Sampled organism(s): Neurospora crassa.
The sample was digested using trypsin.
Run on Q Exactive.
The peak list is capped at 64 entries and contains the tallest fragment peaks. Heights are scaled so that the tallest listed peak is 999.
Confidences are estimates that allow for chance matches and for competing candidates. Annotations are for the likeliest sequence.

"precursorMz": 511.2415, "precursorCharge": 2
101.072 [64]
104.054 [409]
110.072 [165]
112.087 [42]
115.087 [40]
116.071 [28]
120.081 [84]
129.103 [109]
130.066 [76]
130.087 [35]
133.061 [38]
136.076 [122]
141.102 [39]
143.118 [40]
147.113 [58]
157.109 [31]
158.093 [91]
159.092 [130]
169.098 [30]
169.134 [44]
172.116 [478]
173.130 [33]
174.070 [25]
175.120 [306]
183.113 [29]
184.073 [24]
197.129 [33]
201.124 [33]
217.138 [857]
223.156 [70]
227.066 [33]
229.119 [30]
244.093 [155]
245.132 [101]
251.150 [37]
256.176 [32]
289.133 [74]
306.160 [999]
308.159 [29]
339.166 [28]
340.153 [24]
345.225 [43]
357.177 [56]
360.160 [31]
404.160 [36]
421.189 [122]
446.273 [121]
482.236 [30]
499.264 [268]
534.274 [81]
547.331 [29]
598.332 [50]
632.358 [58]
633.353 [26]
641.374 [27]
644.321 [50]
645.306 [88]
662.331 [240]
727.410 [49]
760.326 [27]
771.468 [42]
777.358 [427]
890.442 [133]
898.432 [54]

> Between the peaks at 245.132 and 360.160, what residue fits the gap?
It works out to 115.028, which fits aspartate (D) (residue mass 115.027).

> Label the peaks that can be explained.
175.120 → y1 +R
306.160 → y2 +M
421.189 → y3 +D
534.274 → y4 +I
662.331 → y5 +Q
777.358 → y6 +D
890.442 → y7 +L
245.132 → b2 +ML
360.160 → b3 +D
157.109 → y1-H2O
158.093 → y1-NH3
289.133 → y2-NH3
404.160 → y3-NH3
644.321 → y5-H2O
645.306 → y5-NH3
760.326 → y6-NH3
217.138 → a2
201.124 → LD-CO internal
229.119 → LD internal
244.093 → DQ internal
357.177 → LDQ internal
101.072 → imm Q
104.054 → imm M
112.087 → imm R-NH3

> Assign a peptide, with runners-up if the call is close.
MLDQIDMR (99%)

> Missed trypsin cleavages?
The peptide contains none.

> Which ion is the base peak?
You are looking at y2 at m/z 306.160, which corresponds to the last 2 residues (MR), charge 1+.

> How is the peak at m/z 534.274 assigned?
The ion y4 accounts for m/z 534.274: the last 4 residues (IDMR), charge 1+.

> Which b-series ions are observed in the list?
b2 and b3.